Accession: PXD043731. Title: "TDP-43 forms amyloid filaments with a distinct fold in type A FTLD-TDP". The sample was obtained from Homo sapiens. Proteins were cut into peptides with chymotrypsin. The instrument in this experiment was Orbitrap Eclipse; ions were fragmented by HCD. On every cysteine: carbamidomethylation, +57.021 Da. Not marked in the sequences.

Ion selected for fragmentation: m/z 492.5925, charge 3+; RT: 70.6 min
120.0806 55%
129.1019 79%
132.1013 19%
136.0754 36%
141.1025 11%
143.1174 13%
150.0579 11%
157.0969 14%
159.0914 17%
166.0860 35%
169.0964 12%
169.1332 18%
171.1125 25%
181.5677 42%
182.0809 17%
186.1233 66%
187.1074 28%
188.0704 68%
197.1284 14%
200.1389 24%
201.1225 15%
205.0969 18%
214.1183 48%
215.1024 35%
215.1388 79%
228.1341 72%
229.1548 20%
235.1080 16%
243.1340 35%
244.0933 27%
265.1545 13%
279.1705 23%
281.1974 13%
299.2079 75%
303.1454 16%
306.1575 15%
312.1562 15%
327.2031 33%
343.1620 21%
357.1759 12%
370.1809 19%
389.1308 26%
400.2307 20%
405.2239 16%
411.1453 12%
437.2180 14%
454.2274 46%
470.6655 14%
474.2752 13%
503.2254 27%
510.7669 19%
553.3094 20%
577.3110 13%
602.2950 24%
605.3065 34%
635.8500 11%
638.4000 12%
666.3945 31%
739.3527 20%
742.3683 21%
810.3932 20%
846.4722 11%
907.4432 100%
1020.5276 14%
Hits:
- LENVLPAHVAEHF - 0.99
PTMs: none | Molecular formula: C68H102N18O19 | Precursor mass error: -0.8 ppm | Share of listed intensity explained: 37% | Backbone bonds with an ion: 10 of 12 | Taxon: Homo sapiens
Annotation:
166.0860 → y1
303.1454 → y2
503.2254 → y4
602.2950 → y5
739.3527 → y6
370.1809 → y6^2
810.3932 → y7
907.4432 → y8
454.2274 → y8^2
1020.5276 → y9
510.7669 → y9^2
243.1340 → b2
357.1759 → b3
215.1388 → a2
306.1575 → internal PAH
327.2031 → internal NVL
343.1620 → internal ENV
405.2239 → internal PAHV
437.2180 → internal HVAE
605.3065 → internal PAHVAE
120.0806 → imm(F)